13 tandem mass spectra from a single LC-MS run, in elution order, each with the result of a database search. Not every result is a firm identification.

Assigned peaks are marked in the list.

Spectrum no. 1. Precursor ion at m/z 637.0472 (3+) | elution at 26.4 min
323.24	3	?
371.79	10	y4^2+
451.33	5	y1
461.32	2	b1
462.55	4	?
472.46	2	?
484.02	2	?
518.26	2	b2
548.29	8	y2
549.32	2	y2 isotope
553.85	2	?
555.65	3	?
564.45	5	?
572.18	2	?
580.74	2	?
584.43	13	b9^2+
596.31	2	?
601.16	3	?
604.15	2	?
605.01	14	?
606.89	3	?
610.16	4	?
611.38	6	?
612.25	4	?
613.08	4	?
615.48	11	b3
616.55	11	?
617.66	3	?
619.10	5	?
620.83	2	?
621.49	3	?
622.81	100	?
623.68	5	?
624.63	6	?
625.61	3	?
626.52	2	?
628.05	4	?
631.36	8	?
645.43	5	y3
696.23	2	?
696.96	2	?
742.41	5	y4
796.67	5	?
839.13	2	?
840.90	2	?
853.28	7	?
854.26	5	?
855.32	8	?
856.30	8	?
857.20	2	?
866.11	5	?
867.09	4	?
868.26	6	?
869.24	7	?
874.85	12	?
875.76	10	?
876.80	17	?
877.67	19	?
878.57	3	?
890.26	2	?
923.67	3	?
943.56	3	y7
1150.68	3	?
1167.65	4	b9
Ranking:
1. [+304.2071]-RGPPPR[+0.9840]SGGPPPK[+304.2071] | fair
2. [+304.2071]-R[+0.9840]GPPPRSGGPPPK[+304.2071] | speculative
Localization is not certain.
Species: Homo sapiens

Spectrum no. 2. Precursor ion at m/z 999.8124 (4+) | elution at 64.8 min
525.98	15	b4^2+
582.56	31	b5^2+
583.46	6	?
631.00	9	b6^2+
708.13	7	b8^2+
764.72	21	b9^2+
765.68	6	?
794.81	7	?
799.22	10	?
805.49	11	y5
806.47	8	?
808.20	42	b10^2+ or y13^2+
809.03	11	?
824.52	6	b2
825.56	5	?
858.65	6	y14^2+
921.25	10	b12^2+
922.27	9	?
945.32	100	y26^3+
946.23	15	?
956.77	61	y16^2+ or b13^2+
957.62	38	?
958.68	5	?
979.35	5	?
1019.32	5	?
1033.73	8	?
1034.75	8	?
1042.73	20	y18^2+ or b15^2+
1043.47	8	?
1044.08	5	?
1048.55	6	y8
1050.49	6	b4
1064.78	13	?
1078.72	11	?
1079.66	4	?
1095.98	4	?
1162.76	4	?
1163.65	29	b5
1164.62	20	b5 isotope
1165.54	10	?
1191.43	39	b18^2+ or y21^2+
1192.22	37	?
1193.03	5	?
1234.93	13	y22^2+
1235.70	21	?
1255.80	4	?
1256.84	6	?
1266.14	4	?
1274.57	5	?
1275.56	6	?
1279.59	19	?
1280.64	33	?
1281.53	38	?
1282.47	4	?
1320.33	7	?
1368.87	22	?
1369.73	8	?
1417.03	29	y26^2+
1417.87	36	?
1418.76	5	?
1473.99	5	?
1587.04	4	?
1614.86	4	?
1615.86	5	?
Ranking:
1. [+304.2071]-SK[+304.2071]PELPPGLSPEATAPVTPSRPEGGEPGLSK[+304.2071] as its M+1 isotope | good
Share of listed intensity explained: 50%
Species: Homo sapiens

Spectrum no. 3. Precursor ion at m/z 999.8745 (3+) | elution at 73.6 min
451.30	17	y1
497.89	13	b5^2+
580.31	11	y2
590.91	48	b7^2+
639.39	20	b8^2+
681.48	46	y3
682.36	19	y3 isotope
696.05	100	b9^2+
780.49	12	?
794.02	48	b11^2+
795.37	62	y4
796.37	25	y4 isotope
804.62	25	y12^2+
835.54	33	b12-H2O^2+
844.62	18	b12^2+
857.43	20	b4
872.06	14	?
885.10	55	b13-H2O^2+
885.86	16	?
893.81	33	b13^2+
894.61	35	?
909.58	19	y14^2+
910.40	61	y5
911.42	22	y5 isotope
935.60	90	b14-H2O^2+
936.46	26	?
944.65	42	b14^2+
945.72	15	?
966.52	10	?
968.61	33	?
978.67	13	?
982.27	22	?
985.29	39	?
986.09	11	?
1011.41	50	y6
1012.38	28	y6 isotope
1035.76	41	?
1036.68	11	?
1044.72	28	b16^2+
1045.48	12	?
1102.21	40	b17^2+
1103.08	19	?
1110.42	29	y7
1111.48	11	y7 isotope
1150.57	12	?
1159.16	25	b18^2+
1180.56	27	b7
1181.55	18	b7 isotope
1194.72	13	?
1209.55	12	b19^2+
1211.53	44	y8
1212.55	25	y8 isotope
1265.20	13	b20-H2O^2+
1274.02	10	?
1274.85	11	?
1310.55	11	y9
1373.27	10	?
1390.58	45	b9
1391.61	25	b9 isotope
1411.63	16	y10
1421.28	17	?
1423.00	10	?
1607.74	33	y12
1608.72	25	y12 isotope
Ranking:
1. [+304.2071]-EIYFHGEPIPVTVTVTN[+0.9840]NTEK[+304.2071] | fair
2. [+304.2071]-EIYFHGEPIPVTVTVTNN[+0.9840]TEK[+304.2071] | speculative
Localization is not certain.
Species: Homo sapiens

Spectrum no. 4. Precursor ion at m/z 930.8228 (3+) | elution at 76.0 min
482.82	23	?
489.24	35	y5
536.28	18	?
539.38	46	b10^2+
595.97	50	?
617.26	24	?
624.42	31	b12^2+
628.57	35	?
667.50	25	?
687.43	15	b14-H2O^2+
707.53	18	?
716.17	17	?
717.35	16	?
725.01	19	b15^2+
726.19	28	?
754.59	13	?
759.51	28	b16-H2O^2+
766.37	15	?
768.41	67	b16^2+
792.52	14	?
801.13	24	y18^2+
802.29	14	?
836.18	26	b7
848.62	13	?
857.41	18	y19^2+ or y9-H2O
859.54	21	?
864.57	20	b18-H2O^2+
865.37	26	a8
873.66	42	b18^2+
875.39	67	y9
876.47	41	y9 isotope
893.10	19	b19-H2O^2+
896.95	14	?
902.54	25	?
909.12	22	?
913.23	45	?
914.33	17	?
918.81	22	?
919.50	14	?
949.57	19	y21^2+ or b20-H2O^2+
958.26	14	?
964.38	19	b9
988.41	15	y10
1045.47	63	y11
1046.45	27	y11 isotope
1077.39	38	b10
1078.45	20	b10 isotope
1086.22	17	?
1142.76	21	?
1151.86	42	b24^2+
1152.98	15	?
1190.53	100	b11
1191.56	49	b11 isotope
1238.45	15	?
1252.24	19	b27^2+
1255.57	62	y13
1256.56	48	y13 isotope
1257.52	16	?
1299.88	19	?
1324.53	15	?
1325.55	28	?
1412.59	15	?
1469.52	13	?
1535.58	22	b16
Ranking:
1. [+304.2071]-GGSSGGEGALIGSGGSPLGLGTDIGGSIR | good
Share of listed intensity explained: 61%
Species: Homo sapiens
Specificity: one end was not made by the enzyme

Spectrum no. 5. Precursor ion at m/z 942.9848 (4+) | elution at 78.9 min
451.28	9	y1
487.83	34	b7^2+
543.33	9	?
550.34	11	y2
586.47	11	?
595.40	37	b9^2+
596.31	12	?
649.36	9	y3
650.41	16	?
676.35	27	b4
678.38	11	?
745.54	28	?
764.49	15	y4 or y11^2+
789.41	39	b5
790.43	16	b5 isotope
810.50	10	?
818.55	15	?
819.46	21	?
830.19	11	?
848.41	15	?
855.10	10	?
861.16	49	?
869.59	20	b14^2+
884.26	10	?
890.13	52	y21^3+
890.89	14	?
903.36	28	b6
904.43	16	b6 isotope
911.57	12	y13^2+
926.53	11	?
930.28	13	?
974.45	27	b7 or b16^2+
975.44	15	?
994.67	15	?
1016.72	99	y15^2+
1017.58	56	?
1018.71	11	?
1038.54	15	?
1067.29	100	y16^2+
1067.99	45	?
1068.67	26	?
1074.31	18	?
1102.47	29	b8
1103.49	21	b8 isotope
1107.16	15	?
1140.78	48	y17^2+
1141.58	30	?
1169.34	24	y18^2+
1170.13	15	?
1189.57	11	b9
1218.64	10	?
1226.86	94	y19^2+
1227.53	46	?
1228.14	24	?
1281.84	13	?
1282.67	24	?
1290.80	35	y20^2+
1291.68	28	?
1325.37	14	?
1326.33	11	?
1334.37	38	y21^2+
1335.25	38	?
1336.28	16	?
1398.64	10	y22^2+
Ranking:
1. [+304.2071]-EGANINAQSQN[+0.9840]GFTPLYMAAQENHIDVVK[+304.2071] | good
Share of listed intensity explained: 53%
Species: Homo sapiens

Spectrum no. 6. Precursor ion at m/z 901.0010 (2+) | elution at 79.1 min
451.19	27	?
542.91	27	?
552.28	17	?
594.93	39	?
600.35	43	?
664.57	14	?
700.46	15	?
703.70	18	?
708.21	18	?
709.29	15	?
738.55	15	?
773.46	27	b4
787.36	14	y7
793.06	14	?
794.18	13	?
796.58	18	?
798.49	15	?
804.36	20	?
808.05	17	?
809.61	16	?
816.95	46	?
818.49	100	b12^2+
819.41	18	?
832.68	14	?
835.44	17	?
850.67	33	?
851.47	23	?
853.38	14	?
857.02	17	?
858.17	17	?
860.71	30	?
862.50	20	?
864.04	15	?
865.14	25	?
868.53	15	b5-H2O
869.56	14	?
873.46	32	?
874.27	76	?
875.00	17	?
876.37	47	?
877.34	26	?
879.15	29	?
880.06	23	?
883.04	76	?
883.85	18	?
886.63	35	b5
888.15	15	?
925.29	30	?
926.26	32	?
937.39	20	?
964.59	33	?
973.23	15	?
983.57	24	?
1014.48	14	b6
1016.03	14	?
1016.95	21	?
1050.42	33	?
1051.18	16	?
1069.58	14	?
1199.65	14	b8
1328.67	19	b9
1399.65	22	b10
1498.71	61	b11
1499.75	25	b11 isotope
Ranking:
1. [+304.2071]-QLNIIQNAEAVHF | firm
Share of listed intensity explained: 21%
Species: Homo sapiens
Specificity: one end was not made by the enzyme

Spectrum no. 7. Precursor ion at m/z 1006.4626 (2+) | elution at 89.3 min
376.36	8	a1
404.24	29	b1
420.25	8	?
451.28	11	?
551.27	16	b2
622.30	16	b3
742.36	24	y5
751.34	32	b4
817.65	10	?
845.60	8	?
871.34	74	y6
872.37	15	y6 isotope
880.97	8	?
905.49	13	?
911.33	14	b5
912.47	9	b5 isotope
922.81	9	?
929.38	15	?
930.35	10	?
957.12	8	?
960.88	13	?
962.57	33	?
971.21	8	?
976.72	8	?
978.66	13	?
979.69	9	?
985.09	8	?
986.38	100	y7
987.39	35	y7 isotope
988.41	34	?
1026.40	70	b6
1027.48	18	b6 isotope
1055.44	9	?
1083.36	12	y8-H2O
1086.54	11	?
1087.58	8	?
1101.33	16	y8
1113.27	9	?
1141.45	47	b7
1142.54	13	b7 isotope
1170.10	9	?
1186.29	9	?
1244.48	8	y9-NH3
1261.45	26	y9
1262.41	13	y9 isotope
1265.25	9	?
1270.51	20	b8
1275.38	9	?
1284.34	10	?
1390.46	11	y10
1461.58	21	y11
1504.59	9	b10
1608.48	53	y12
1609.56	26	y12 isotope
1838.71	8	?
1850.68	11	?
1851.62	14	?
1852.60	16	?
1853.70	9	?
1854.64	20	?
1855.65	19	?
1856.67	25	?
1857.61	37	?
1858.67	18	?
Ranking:
1. [+304.2071]-VFAEC[+57.0215]N[+0.9840]DESFWFR | firm
Share of listed intensity explained: 60%
Species: Homo sapiens

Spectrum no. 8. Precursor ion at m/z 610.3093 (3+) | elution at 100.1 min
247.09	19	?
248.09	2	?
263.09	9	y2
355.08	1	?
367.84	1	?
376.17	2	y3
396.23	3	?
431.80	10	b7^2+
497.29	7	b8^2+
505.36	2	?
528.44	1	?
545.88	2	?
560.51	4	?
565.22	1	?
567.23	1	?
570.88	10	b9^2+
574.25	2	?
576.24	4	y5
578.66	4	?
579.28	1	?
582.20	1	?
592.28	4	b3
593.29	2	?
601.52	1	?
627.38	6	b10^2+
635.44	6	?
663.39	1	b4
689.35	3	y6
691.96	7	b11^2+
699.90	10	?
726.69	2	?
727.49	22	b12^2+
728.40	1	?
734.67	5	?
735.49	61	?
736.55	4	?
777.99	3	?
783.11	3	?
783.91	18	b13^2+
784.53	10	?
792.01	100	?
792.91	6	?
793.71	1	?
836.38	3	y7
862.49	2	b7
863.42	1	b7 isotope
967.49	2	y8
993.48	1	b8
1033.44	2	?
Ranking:
1. [+304.2071]-GTEAAGAMFLEAIPM[+15.9949] | fair
2. [+304.2071]-GTEAAGAMFLEAIP[+15.9949]M | speculative
Localization is not certain.
Species: Homo sapiens

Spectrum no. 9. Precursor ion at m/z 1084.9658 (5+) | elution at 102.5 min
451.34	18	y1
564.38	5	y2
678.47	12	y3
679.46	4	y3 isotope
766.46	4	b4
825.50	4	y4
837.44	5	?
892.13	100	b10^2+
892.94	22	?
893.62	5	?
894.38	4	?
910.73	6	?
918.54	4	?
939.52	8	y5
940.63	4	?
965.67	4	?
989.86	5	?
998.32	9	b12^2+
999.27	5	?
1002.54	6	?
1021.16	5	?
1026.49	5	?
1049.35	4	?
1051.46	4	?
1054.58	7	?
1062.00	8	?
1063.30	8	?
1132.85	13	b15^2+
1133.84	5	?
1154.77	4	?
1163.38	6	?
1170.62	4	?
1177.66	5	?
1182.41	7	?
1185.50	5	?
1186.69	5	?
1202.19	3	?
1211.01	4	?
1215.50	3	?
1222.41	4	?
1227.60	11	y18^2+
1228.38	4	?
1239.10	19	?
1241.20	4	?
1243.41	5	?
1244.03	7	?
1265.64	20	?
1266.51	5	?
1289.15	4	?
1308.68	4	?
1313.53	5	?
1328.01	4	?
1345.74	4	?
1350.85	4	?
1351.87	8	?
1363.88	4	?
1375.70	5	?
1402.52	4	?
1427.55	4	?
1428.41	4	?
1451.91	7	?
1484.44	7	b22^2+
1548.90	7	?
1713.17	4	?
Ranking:
1. [+304.2071]-YQGLQQQEAK[+304.2071]PDGLVTDSSAELQSLEQQLEEAQTENFNIK[+304.2071] as its M+1 isotope | fair
2. [+304.2071]-YQGLQQQEAK[+304.2071]PDGLVTDSSAELQSLEQQLEEAQTEN[+0.9840]FNIK[+304.2071] | speculative
The extra dalton could be deamidation or an isotope peak.

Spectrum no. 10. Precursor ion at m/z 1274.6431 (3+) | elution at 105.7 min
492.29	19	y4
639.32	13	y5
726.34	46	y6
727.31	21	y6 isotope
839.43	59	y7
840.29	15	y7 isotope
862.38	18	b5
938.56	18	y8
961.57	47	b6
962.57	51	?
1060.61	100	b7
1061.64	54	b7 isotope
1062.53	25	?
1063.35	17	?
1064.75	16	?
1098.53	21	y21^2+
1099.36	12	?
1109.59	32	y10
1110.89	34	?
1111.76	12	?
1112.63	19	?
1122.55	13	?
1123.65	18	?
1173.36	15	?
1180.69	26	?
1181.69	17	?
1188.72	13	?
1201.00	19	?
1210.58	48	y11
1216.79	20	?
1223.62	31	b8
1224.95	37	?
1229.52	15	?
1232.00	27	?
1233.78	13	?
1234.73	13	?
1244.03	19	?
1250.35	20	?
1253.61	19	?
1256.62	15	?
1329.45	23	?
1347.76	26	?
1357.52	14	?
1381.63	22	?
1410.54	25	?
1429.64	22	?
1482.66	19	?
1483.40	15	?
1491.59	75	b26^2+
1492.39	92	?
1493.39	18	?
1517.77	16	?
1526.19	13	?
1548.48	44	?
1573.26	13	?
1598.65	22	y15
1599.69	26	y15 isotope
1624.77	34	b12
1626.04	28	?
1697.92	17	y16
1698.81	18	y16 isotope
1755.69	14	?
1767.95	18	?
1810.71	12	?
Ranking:
1. [+304.2071]-ELSDLVVYTNSVAAQDIVDDGTTGNVLSFSETR as its M+2 isotope | fair
2. [+304.2071]-ELSDLVVYTN[+0.9840]SVAAQDIVDDGTTGNVLSFSETR as its M+1 isotope | speculative
The extra dalton could be deamidation or an isotope peak.
Species: Homo sapiens

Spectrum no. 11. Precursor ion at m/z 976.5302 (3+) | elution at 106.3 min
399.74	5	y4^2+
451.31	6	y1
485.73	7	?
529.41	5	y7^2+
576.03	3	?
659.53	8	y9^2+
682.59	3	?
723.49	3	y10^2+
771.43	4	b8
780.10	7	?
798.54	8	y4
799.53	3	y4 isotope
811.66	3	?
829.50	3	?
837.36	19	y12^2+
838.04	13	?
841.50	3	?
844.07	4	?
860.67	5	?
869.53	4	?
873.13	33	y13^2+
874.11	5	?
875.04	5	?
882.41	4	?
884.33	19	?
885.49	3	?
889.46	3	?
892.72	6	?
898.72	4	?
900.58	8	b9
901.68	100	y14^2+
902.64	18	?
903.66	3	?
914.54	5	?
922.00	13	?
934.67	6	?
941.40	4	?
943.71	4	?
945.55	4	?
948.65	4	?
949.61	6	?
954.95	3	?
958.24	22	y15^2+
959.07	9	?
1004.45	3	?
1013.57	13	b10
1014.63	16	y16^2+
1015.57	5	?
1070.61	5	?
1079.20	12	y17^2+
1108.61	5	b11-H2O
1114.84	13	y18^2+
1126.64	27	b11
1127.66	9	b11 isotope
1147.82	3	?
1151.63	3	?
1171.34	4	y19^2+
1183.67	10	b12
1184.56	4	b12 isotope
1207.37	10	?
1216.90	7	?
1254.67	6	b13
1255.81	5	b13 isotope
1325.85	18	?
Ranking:
1. VTSEVALAEILGADLQM[+15.9949]LSGDPHLK[+304.2071] | firm
Share of listed intensity explained: 60%
Species: Homo sapiens

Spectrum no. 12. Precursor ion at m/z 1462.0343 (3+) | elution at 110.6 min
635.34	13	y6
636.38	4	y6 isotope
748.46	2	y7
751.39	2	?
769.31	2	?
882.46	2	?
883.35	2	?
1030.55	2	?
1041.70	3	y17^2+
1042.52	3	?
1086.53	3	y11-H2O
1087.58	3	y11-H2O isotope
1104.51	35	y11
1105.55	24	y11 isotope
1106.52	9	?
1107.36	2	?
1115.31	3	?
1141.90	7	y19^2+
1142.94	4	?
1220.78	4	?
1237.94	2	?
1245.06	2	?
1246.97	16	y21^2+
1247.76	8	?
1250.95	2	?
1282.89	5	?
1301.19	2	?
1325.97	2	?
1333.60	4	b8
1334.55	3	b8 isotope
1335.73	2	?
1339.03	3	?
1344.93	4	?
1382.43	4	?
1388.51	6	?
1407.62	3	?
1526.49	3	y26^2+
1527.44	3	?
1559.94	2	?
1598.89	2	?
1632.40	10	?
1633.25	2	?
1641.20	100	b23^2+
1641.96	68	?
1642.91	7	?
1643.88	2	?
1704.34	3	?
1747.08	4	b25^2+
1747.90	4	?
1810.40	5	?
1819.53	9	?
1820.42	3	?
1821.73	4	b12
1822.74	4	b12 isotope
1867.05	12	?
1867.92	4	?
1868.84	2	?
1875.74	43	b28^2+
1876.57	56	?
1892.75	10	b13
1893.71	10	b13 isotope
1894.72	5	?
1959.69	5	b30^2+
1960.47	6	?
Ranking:
1. [+304.2071]-DYC[+57.0215]GC[+57.0215]M[+15.9949]IIEDEDAPISITLDDTK[+304.2071]PDGSLPAIMGF | good
Share of listed intensity explained: 51%
Species: Homo sapiens
Specificity: one end was not made by the enzyme

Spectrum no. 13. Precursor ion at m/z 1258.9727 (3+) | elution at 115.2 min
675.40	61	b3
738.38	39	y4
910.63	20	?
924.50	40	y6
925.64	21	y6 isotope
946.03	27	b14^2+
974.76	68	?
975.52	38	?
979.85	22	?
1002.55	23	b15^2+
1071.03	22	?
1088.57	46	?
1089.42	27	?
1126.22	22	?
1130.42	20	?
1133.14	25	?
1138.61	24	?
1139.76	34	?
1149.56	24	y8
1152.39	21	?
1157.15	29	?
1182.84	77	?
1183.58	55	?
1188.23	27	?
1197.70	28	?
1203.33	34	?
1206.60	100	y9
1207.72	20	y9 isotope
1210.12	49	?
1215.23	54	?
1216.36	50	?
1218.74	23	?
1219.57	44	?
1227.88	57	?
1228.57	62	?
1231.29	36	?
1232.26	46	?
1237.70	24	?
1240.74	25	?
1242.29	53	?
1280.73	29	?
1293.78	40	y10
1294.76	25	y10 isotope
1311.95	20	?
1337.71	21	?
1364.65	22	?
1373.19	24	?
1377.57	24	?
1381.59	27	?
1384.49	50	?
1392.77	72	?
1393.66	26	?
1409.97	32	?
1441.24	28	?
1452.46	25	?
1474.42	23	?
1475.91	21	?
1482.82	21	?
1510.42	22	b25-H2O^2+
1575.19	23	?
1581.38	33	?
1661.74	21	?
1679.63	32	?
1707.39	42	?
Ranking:
1. [+304.2071]-EQLPPMSEDFLLDALSEDFSGPQN[+0.9840]ASSLK[+304.2071] | good
Share of listed intensity explained: 20%
Species: Homo sapiens

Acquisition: Taxon: Homo sapiens. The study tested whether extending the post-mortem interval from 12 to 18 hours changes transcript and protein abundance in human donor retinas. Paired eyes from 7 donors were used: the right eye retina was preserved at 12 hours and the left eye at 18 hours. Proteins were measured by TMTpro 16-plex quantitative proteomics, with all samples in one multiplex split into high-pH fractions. Recorded for this sample: material: retina (macular punch inferior to fovea); mixed in multiplex: post-mortem interval 12 h and 18 h, 7 donors; fraction: high pH fraction 25% acetonitrile. enzyme=trypsin. Recorded with CID fragmentation (instrument: Orbitrap Eclipse). Low-resolution MS/MS; allow 0.5 m/z on fragment masses.